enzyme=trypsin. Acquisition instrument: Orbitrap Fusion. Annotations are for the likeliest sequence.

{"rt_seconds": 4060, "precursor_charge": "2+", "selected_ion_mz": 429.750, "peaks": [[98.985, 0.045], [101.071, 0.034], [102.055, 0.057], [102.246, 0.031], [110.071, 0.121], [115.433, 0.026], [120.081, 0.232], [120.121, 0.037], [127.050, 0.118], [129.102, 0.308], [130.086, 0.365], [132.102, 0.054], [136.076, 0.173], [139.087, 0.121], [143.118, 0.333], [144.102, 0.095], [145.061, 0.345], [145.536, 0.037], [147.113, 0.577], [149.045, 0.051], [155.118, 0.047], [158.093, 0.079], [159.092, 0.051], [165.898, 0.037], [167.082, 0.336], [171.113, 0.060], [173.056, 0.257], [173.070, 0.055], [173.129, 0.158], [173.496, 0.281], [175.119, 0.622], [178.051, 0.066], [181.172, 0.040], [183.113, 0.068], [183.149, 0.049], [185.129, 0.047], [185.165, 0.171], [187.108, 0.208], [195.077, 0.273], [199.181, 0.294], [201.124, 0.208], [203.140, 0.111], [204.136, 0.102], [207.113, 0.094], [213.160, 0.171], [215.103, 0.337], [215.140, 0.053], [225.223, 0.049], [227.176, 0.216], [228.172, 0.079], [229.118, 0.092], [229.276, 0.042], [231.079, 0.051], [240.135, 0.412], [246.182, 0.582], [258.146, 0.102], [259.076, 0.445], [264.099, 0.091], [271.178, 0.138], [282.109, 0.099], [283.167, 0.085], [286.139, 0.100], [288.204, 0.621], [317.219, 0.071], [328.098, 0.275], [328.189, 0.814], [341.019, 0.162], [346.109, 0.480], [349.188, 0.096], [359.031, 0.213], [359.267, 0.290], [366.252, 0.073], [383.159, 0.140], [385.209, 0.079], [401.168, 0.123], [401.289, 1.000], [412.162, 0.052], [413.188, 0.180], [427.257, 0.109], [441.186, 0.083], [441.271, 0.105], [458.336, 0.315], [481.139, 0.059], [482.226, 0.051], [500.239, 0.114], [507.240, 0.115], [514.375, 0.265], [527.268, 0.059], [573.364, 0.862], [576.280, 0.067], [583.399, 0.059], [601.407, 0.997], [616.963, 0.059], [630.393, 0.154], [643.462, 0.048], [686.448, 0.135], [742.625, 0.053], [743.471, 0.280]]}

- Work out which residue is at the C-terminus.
  Lysine (K).

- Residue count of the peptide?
  Number of residues: 8.

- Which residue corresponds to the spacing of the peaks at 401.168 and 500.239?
  Observed difference: 99.071. Matching residue: valine (V). Residue mass: 99.068.

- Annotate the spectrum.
    147.11 y1 +K
  246.18 y2 +V
  359.27 y3 +L
  458.34 y4 +V
  573.36 y5 +D
  686.45 y6 +L
  743.47 y7 +G
  173.06 b2 +N[+0.9840]G
  286.14 b3 +L
  401.17 b4 +D
  500.24 b5 +V
  129.10 y1-H2O
  130.09 y1-NH3
  228.17 y2-H2O
  383.16 b4-H2O
  482.23 b5-H2O
  145.06 a2
  258.15 a3
  328.19 internal-LDV
  385.21 internal-GLDV
  427.26 internal-DVLV
  441.27 internal-LDVL

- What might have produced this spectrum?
  N[+0.9840]GLDVLVK
Match probability: 99%

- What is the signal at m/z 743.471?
  The peak at m/z 743.471 is the ion y7, which here means the last 7 residues (GLDVLVK), charge 1+.

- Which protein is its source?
  Mitochondrial 2-oxoglutarate/malate carrier protein (SLC25A11, F1RFX9), residues 280 to 287 (not unique: other genes encoding it, 2).

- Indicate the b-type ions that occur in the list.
  b2, b3, b4 and b5.

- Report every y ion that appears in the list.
  y1, y2, y3, y4, y5, y6 and y7.